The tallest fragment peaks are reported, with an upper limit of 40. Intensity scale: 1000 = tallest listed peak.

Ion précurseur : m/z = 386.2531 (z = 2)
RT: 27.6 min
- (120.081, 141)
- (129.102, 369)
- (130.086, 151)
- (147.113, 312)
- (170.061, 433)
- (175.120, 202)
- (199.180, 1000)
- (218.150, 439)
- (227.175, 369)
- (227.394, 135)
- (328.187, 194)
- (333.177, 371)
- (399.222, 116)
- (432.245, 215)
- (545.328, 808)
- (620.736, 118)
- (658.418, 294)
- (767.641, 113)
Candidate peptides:
  ILIVDAK	very high, 99%
Theoretical neutral mass: 770.4902 Da | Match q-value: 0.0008 | Species: Escherichia coli | Measured neutral mass: 770.492 Da
Fragment matches: y1-H2O 129.102; y1-NH3 130.086; y1 147.113; a2 199.180; y2 218.150; b2 227.175; internal-IVD 328.187; y3 333.177; internal-IVDA 399.222; y4 432.245; y5 545.328; y6 658.418

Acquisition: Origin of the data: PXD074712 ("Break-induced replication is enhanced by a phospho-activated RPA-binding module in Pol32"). Species listed for the study: Escherichia coli and Saccharomyces cerevisiae. Recorded for this sample: material: recombinant Trx-Pol32 RBM (aa 248-264) fusion protein expressed in E. coli; treatment: in vitro kinase reaction with TAP-tagged Cka2. The proteins underwent trypsin digestion. Fragmentation: HCD; instrument: Orbitrap Exploris 480.